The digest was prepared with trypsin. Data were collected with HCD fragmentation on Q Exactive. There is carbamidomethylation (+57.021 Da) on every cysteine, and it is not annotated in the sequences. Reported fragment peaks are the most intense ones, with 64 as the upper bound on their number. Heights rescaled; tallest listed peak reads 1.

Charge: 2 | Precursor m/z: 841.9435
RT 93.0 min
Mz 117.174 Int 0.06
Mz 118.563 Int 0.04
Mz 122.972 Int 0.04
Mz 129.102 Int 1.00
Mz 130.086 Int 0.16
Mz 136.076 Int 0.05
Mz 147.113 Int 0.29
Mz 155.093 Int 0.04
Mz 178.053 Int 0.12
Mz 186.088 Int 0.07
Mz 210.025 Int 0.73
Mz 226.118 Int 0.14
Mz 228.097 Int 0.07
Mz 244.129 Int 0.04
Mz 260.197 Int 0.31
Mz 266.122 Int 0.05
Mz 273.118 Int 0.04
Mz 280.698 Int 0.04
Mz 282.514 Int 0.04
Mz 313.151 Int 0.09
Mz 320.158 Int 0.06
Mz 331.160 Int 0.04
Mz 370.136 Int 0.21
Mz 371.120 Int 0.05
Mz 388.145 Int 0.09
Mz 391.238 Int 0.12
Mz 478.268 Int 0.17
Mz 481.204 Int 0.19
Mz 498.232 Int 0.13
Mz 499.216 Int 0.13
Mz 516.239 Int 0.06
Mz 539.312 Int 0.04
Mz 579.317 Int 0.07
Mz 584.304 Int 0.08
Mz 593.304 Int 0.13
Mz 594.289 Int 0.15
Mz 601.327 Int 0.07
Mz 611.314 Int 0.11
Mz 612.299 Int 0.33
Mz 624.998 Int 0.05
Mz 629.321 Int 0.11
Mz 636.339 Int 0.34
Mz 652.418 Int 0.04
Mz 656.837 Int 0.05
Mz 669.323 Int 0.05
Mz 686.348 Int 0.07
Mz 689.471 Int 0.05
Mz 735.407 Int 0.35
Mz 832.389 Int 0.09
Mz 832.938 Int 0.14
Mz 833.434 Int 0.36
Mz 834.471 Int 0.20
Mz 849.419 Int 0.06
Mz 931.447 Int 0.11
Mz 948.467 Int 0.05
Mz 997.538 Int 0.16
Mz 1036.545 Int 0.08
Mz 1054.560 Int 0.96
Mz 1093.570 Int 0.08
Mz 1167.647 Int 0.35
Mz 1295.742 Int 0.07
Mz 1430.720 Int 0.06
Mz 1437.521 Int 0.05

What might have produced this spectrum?
QGSDKIGYVVGTSMLK
Match confidence: secure, 99%
Other candidates: nothing close

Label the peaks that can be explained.
129.102 (y1-H2O), 130.086 (y1-NH3), 136.076 (Imm-Y), 147.113 (y1), 186.088 (b2), 244.129 (DK internal), 260.197 (y2), 273.118 (b3), 313.151 (SDK-H2O internal), 320.158 (GYV internal), 331.160 (SDK internal), 370.136 (b4-H2O), 371.120 (b4-NH3), 388.145 (b4), 391.238 (y3), 478.268 (y4), 498.232 (b5-H2O), 499.216 (b5-NH3), 516.239 (b5), 579.317 (y5), 601.327 (a6), 611.314 (b6-H2O), 612.299 (b6-NH3), 629.321 (b6), 636.339 (y6), 669.323 (b7-NH3), 686.348 (b7), 735.407 (y7), 832.389 (b8-NH3), 832.938 (precursor-H2O²⁺), 833.434 (precursor-NH3²⁺), 834.471 (y8), 849.419 (b8), 931.447 (b9-NH3), 948.467 (b9), 997.538 (y9), 1036.545 (y10-H2O), 1054.560 (y10), 1167.647 (y11), 1295.742 (y12)

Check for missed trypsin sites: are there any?
The sequence shows 1: after K5.

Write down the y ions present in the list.
y1, y2, y3, y4, y5, y6, y7, y8, y9, y10, y11 and y12.

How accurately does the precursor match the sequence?
Referenced to the computed m/z of 841.9427, the error is +0.9 ppm.

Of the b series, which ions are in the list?
b2, b3, b4, b5, b6, b7, b8 and b9.